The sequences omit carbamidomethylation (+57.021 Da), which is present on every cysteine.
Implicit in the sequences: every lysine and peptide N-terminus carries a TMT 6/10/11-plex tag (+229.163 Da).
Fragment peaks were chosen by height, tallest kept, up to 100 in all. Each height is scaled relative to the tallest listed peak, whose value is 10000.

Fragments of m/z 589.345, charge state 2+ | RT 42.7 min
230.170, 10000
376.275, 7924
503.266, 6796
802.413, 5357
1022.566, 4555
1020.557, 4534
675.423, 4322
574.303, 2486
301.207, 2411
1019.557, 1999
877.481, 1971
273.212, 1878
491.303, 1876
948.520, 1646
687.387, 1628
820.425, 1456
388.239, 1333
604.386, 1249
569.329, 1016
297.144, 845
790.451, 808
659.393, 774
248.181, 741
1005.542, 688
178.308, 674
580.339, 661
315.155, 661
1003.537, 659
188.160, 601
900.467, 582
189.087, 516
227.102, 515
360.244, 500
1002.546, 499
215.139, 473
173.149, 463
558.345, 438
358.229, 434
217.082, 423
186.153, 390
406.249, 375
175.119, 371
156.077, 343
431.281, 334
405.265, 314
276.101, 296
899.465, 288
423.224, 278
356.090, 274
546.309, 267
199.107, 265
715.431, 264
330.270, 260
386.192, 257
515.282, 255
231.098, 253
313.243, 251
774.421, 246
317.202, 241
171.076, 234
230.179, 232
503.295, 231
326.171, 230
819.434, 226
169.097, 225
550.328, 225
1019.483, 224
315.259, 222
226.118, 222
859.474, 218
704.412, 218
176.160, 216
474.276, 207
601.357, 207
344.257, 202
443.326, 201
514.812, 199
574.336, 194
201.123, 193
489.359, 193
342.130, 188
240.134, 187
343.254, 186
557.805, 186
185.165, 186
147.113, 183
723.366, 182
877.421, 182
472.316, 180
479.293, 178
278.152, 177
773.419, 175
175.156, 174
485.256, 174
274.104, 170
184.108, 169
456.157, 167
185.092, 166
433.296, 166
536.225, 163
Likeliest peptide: ASDALDK, probability 99%
Modified residues: only the fixed ones; Neutral mass: 1176.675 Da
Explained peaks: 230.170 = tag ion, 273.212 = a1, 274.104 = int SDA, 301.207 = b1, 360.244 = a2, 376.275 = y1, 388.239 = b2, 474.276 = y2-NH3, 485.256 = b3-H2O, 491.303 = y2, 503.266 = b3, 546.309 = a4, 574.303 = b4, 580.339 = prec-H2O^2, 604.386 = y3, 659.393 = a5, 675.423 = y4, 687.387 = b5, 773.419 = y5-NH3, 774.421 = a6, 790.451 = y5, 802.413 = b6, 859.474 = y6-H2O, 877.481 = y6

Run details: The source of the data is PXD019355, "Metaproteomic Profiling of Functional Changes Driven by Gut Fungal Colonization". The material is from Mus musculus. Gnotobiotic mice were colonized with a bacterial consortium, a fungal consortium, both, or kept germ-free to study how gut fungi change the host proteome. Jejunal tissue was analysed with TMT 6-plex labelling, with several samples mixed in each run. The sample: material: jejunal tissue. Proteolytic enzyme: trypsin. Fragmentation was carried out by HCD, with Orbitrap Fusion Lumos as the instrument.